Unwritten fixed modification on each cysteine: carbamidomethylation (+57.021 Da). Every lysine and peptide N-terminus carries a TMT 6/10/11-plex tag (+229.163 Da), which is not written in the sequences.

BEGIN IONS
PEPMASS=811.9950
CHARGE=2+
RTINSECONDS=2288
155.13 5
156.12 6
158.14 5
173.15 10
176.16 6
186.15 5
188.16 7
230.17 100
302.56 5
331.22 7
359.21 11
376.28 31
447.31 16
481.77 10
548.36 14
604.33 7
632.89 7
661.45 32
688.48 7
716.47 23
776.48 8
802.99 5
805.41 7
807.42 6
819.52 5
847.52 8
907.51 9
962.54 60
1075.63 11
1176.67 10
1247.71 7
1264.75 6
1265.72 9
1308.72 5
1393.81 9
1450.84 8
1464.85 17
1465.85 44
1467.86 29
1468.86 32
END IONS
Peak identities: cleaved tag at 230.17; a1 at 331.22; b1 at 359.21; y1 at 376.28; y2 at 447.31; b4 2+ at 481.77; y3 at 548.36; KMD internal at 604.33; y7 2+ at 632.89; y4 at 661.45; a2 at 688.48; b2 at 716.47; y5 at 776.48; precursor-H2O 2+ at 802.99; a3 at 819.52; b3 at 847.52; y6 at 907.51; b4 at 962.54; b5 at 1075.63; b6 at 1176.67; b7 at 1247.71
Shortlist:
1. EKMDLTAK, probability 99%
Mods: only the fixed ones | Formula: C63[13C]12H130N13[15N]3O20S | Monoisotopic mass: 1621.9682 Da | Matched intensity: 64% | Source protein: Malate dehydrogenase, cytoplasmic (Mdh1, P14152) | Location: 311-318 | Species: Mus musculus | Observed mass: 1621.975 Da | Residues whose order the peaks leave open: none

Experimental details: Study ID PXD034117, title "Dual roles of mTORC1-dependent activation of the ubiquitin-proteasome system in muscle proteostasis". Species of origin: Mus musculus. Experimental condition: material: skeletal muscle. Digestion of the proteins employed trypsin. Source instrument: Q Exactive HF.